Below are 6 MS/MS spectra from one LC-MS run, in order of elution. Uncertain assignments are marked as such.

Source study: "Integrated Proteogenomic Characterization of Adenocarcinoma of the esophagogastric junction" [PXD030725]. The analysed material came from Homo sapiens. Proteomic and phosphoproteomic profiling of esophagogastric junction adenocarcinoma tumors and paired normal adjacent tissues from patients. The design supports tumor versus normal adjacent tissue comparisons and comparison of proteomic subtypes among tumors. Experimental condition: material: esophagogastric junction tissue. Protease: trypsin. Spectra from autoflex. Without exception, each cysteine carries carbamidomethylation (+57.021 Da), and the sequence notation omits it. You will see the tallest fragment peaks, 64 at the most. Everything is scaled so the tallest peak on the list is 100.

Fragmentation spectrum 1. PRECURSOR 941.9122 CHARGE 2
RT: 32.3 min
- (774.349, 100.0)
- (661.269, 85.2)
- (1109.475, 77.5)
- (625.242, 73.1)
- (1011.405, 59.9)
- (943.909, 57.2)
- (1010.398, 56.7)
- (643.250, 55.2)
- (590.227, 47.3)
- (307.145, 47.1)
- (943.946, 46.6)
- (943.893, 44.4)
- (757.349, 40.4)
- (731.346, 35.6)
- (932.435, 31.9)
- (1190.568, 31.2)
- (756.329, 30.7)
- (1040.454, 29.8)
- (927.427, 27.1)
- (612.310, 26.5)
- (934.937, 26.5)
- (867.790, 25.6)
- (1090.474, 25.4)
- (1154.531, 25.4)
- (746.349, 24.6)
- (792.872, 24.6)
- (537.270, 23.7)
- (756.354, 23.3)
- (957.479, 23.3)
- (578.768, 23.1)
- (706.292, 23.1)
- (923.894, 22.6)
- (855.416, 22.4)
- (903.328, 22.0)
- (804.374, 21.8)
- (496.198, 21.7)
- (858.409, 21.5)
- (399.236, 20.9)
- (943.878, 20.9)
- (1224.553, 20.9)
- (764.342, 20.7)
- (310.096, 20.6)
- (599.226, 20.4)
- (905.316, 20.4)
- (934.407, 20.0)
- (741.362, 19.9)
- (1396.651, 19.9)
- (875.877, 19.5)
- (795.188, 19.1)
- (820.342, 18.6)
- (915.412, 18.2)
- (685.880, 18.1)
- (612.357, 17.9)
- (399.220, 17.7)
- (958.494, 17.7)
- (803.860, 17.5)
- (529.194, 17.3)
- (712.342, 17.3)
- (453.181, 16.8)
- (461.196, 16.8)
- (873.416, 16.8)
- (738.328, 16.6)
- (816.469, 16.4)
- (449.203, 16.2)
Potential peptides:
1) EEETTALVCDNGSGLCK [80%]
Ion assignments: y2 307.145, b5 590.227, b6-H2O 643.250, b6 661.269, a7 746.349, b7-H2O 756.329, b7 774.349, y15-H2O++ 803.860, b8-H2O 855.416, b8 873.416, y9 1010.398, y9 M+1 1011.405, y10 1109.475

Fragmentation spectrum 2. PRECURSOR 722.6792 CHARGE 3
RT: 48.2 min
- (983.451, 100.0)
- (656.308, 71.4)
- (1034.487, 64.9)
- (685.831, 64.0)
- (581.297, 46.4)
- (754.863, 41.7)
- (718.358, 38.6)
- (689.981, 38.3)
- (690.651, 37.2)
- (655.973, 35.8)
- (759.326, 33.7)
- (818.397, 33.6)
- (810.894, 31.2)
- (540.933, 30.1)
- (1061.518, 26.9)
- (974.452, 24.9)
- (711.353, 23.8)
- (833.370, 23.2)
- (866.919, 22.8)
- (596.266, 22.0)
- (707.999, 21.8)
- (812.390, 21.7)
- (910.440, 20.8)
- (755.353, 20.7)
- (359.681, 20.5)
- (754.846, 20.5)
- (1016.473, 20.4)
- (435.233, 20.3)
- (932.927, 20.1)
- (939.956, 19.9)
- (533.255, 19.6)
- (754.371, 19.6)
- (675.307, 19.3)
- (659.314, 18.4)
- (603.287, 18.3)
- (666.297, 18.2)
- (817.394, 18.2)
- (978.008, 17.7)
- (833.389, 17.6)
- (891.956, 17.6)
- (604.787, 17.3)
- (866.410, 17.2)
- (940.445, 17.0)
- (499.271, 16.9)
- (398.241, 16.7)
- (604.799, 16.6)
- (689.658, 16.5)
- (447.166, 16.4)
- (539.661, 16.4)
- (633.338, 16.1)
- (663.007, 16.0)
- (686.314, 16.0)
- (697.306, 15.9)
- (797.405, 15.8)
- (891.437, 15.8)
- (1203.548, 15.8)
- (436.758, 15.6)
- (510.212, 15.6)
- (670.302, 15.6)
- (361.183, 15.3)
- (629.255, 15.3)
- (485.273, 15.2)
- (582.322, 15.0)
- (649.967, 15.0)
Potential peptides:
1) VTSEELHYFVQN(+0.98)HFTSAR [95%]
Formula: C97H140N26O31 | Calculated mass: 2165.0178 Da | Cleavages seen: 10 of 17
Ion assignments: y6++ 359.681, internal TSEE 447.166, y5 581.297, b10++ 603.287, y16+++ 655.973, y16+++ M+1 656.308, b6 659.314, y11++ 685.831, y6 718.358, y12++ 754.371, y13++ 810.894, y7 833.389, y14-H2O++ 866.410, b14++ 866.919, y15++ 939.956, y16-H2O++ 974.452, y16++ 983.451

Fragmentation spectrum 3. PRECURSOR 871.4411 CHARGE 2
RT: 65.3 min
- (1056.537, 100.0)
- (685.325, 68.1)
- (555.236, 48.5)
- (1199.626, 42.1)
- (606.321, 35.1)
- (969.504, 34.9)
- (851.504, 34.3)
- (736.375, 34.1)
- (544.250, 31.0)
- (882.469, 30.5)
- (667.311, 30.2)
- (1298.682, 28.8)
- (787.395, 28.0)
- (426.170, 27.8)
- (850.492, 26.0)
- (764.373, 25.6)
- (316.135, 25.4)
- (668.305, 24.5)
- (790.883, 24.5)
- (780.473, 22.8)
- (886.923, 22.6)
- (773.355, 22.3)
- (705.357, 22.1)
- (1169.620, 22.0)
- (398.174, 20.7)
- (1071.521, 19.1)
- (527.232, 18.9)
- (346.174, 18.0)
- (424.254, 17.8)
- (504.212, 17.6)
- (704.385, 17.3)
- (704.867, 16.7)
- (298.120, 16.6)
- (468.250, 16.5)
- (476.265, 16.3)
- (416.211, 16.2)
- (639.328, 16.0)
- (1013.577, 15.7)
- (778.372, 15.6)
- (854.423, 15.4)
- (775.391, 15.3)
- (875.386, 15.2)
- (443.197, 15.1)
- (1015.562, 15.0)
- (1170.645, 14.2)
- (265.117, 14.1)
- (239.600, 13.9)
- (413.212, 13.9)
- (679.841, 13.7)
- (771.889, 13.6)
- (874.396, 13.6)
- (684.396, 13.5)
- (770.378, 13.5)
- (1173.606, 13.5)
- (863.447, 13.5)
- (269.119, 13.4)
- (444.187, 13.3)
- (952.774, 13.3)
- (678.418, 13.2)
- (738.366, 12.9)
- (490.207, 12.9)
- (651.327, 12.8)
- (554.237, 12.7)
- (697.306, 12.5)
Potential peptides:
1) EWQQISSLYTFNPK as its M+1 isotope [99%]
Formula: C81H117N19O24 | Calculated mass: 1739.8519 Da | Cleavages seen: 6 of 13
Ion assignments: b2-H2O 298.120, internal QISS 416.211, b3-H2O 426.170, b3 444.187, b4-H2O 554.237, b4-H2O M+1 555.236, y5 606.321, b5-H2O 667.311, b5-NH3 668.305, b5 685.325, y12-NH3++ 704.867, y7 882.469, y8 969.504, y9 1056.537, y10 1169.620

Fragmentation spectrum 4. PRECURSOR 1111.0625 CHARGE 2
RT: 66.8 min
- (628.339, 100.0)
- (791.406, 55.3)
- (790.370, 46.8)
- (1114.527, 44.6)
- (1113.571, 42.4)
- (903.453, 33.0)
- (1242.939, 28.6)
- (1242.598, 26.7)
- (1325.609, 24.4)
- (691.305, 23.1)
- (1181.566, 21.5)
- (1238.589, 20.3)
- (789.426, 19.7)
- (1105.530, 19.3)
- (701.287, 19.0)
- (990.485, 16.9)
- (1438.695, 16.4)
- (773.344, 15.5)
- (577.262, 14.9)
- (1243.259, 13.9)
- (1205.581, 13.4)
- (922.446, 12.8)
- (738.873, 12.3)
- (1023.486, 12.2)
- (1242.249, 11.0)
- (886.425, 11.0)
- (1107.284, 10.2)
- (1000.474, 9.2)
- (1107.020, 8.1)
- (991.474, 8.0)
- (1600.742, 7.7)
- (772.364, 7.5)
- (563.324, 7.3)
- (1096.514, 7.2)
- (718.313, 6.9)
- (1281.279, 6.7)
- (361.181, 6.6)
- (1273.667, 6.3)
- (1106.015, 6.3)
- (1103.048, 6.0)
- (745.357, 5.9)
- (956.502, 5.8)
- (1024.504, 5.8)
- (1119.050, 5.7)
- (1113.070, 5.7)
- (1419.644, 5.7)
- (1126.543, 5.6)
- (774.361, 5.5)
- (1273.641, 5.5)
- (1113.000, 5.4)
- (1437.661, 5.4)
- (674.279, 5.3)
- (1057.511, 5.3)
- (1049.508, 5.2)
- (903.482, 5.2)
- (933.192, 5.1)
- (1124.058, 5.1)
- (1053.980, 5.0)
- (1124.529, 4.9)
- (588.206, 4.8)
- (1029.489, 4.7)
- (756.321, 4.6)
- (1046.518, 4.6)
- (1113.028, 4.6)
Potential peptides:
1) GGVISAISEAAAQYNPEPPPPR [60%]
Ion assignments: y5 563.324, y7 789.426, y8-NH3 886.425, y8 903.482, b11 956.502, y9-NH3 1049.508

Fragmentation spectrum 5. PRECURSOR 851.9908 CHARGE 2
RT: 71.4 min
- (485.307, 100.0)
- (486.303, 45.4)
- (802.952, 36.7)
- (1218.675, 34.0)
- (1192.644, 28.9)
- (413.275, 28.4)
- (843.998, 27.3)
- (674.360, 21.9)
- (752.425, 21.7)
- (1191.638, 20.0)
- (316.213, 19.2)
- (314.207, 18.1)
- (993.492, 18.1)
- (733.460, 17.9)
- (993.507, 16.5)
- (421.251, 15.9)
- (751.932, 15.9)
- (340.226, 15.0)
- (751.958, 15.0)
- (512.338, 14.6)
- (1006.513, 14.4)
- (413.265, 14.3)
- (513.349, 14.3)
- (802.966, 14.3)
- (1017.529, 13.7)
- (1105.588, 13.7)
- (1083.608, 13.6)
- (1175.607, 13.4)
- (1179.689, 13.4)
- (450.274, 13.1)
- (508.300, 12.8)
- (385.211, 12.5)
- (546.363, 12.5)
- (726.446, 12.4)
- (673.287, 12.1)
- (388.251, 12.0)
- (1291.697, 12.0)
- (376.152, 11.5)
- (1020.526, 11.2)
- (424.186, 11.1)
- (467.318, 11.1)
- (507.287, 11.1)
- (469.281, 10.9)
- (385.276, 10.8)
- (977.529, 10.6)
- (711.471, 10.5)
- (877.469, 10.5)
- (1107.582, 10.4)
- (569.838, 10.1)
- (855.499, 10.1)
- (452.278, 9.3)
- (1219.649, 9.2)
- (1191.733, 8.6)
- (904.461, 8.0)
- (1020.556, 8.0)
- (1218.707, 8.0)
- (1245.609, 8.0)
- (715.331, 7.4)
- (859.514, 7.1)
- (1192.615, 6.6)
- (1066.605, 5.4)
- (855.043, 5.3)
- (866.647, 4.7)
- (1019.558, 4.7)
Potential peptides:
1) VTLVVGASQDIIPQLK and a sodium ion in place of a proton (+21.982 Da), position not fixed by the fragments [90%]
Ion assignments: b3 314.207, y3 388.251, b4 413.275, y4 485.307, b5 512.338, y6 711.471, y14++ 751.932, b9 855.499, b11 1105.588, y11 1191.638, y11 M+1 1192.644, b12 1218.675

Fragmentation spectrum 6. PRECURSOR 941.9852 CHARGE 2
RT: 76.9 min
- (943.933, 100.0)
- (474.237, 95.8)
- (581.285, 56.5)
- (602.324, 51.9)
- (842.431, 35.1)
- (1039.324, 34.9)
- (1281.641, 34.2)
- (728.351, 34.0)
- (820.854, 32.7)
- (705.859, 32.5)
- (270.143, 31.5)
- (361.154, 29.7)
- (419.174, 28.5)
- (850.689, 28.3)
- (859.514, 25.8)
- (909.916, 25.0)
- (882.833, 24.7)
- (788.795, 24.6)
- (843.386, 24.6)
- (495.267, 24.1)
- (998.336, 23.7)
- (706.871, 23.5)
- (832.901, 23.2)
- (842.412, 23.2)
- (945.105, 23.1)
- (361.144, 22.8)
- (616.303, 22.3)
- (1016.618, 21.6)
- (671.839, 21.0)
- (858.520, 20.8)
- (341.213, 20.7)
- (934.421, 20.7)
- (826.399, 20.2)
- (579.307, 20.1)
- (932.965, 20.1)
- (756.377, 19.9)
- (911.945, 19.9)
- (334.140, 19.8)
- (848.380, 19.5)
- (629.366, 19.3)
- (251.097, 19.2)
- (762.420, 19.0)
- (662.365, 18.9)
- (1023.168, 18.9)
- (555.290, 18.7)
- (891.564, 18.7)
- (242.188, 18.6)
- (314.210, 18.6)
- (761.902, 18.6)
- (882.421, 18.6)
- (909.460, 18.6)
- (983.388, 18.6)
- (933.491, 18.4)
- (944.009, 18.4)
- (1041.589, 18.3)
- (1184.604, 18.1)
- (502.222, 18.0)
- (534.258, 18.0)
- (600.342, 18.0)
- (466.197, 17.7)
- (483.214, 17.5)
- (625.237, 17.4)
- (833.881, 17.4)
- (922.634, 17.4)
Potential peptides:
1) SLCLKPDLLDFTFEGK [40%]
Ion assignments: internal FEG 334.140, b3 361.154, b4 474.237, y5 581.285, b5 602.324, y6 728.351, y13++ 761.902, y7 843.386, prec-H2O++ 932.965, y10 1184.604, y11 1281.641